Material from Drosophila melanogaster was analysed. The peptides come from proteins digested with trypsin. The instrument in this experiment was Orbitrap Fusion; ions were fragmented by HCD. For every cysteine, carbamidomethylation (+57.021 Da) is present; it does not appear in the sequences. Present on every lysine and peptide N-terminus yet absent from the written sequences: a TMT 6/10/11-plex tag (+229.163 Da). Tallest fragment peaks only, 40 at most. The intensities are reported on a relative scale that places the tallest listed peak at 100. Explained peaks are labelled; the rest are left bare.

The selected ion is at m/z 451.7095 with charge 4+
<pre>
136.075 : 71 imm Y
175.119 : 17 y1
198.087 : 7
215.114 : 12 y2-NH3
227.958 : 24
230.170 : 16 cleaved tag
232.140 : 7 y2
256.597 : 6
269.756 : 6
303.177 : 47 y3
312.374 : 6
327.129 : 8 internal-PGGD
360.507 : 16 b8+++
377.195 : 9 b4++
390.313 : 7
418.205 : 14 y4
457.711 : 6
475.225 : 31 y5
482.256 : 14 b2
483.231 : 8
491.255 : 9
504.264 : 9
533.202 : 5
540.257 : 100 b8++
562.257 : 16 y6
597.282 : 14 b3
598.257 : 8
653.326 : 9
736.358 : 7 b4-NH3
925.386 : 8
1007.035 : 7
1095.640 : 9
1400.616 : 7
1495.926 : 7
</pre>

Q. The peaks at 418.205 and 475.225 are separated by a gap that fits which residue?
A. For a gap of 57.020, the match is glycine (G), with residue mass 57.021.

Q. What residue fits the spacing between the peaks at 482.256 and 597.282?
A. Between the peaks lies a gap of 115.026, matching aspartate (D), for which the residue mass is 115.027.

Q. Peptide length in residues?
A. 15 residues.

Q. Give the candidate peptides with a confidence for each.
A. HDDRPGGDYSGDAGR
Confidence: high

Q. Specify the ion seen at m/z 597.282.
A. m/z 597.282: b3, the first 3 residues (HDD), charge 1+.